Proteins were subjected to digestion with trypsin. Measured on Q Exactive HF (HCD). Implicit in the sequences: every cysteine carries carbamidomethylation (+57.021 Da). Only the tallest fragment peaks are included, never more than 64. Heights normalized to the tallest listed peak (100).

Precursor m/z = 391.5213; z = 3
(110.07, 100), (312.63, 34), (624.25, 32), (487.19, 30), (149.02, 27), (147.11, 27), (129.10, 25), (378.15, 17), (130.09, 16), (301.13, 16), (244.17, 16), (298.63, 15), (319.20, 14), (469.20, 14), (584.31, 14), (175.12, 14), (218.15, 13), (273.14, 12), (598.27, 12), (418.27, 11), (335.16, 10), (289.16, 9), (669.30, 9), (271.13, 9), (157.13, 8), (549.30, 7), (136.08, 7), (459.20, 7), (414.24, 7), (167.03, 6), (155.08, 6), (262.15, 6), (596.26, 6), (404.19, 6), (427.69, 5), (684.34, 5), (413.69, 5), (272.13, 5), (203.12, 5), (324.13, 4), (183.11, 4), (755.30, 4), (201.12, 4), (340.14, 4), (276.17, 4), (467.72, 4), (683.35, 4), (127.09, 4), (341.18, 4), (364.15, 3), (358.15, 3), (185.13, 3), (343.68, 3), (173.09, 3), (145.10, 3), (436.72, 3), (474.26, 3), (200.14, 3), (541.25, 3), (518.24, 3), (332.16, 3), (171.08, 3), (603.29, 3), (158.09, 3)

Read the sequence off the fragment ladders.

The neutral mass calculated from the precursor m/z 391.5213 and charge 3+ is 1171.542 Da.

y ions read from the C-terminal end; the starting point is water plus a proton (19.018):
y1 147.11: +128.09 = K
y2 218.15: +71.04 = A
y3 319.20: +101.05 = T
y4 418.27: +99.07 = V
y5 549.30: +131.03 = M
Taking the last y ion from MH+ leaves 623.25 = an unread stretch

b series, N-terminal end first, starting from the mass of a proton (1.007):
b2 301.13: +300.12 = a mass that would fit H + Y, or N + W
b3 358.15: +57.02 = G
b4 487.19: +129.04 = E
b5 624.25: +137.06 = H
b6 755.30: +131.05 = M

Result: <gap 300.12>GEHMVTAK, incomplete where a mass is shown.

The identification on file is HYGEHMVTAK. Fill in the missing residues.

300.12: HY, 300.122 by calculation
Its calculated mass is 1171.544 Da, and the precursor gives 1171.542.

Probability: 99%
Peak annotations: Imm-H (110.07); b5 2+ (312.63); b5 (624.25); b4 (487.19); y1 (147.11); y1-H2O (129.10); b6 2+ (378.15); y1-NH3 (130.09); b2 (301.13); y3 (319.20); b8-H2O 2+ (469.20); y2 (218.15); a2 (273.14); y4 (418.27); y5 (549.30); Imm-Y (136.08); a4 (459.20); int. TA-H2O (155.08); a5 (596.26); b7 2+ (427.69); int. GEH (324.13); b6 (755.30); y2-NH3 (201.12); b3-H2O (340.14); b3 (358.15); y6 2+ (343.68); int. TA (173.09); int. TA-CO (145.10); y8 2+ (436.72); y2-H2O (200.14); y9 2+ (518.24); int. MVT (332.16)